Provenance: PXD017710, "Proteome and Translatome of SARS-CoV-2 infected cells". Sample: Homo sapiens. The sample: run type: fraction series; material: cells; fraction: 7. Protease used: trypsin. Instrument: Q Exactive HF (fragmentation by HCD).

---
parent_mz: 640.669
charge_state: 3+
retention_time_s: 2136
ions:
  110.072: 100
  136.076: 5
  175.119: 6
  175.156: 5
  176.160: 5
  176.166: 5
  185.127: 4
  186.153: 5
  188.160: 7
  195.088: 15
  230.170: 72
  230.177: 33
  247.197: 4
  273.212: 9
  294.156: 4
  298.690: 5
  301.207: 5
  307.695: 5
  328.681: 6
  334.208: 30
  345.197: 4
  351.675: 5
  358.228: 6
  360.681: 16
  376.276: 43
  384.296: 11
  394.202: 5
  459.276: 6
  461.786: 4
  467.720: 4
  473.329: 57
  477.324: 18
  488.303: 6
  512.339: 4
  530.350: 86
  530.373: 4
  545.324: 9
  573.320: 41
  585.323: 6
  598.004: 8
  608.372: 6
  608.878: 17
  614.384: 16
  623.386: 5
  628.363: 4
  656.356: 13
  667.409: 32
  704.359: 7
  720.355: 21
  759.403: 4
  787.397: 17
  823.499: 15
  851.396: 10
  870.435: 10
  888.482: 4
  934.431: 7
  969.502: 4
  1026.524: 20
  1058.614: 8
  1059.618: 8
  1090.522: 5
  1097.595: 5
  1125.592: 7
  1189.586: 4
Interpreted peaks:
mz,ion
376.276,y1 +K[+229.1629]
473.329,y2 +P
530.350,y3 +G
667.409,y4 +H
334.208,y4^2
823.499,y6 +GV
461.786,y7^2 +V
301.207,b1 +[+229.1629]-A
358.228,b2 +G
459.276,b3 +T
573.320,b4 +N
720.355,b5 +M[+15.9949]
851.396,b6 +M
512.339,y3-18
656.356,b5-64
787.397,b6-64
934.431,b7-64
1090.522,b9-64
1189.586,b10-64
273.212,a1
545.324,a4
195.088,int HG
294.156,int GVH
110.072,Imm-H
230.170,intact tag
Candidates:
  [+229.1629]-AGTNM[+15.9949]MM[+15.9949]VGVHGPK[+229.1629] [good, 90%]
Mods: a TMT 6/10/11-plex tag on the N-terminus, oxidation on M5, oxidation on M7 and a TMT 6/10/11-plex tag on K14; Calculated monoisotopic mass: 1918.9833 Da; Intensity explained: 67%; Backbone bonds with an ion: 12 of 13; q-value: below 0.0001; From protein: Filamin-C (FLNC, Q14315); Organism: Homo sapiens; Neutral mass: 1918.985 Da; Stretches of unproven order: G9-V10